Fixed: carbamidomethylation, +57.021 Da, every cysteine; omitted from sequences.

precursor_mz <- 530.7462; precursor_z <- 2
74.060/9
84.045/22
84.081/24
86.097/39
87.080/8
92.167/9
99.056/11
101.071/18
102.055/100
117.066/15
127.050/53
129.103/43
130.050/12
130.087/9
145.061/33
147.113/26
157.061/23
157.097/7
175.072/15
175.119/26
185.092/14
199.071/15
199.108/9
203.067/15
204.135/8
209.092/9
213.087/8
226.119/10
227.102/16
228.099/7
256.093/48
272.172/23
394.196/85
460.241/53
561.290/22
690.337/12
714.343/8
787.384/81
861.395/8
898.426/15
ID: GSEPETPSEK (99%)
Modifications: none
Elemental formula: C43H69N11O20
Cleavages seen: 6 of 9
Protein match: SRC kinase signaling inhibitor 1 (Srcin1, Q9QWI6)
Residues: 657-666
Organism: Mus musculus
Neutral mass: 1059.478 Da
Peak assignments:
74.060/9 [Imm-T]
84.045/22 [Imm-E-H2O]
84.081/24 [Imm-K-NH3]
86.097/39 [unassigned]
87.080/8 [unassigned]
92.167/9 [unassigned]
99.056/11 [unassigned]
101.071/18 [unassigned]
102.055/100 [Imm-E]
117.066/15 [a2+]
127.050/53 [b2-H2O+]
129.103/43 [y1-H2O+]
130.050/12 [unassigned]
130.087/9 [y1-NH3+]
145.061/33 [b2+]
147.113/26 [y1+]
157.061/23 [unassigned]
157.097/7 [internal PS-CO]
175.072/15 [unassigned]
175.119/26 [unassigned]
185.092/14 [internal PS]
199.071/15 [unassigned]
199.108/9 [internal TP]
203.067/15 [unassigned]
204.135/8 [unassigned]
209.092/9 [internal EP-H2O]
213.087/8 [unassigned]
226.119/10 [unassigned]
227.102/16 [internal EP]
228.099/7 [unassigned]
256.093/48 [b3-H2O+]
272.172/23 [unassigned]
394.196/85 [y7++]
460.241/53 [y4+]
561.290/22 [y5+]
690.337/12 [y6+]
714.343/8 [unassigned]
787.384/81 [y7+]
861.395/8 [unassigned]
898.426/15 [unassigned]

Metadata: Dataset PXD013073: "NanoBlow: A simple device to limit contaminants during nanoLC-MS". Taxonomy: Mus musculus. The sample: material: brain tryptic digest; dose: 100 ng peptide injected. Enzyme used for proteolysis: trypsin. Instrument and fragmentation method: Q Exactive, HCD.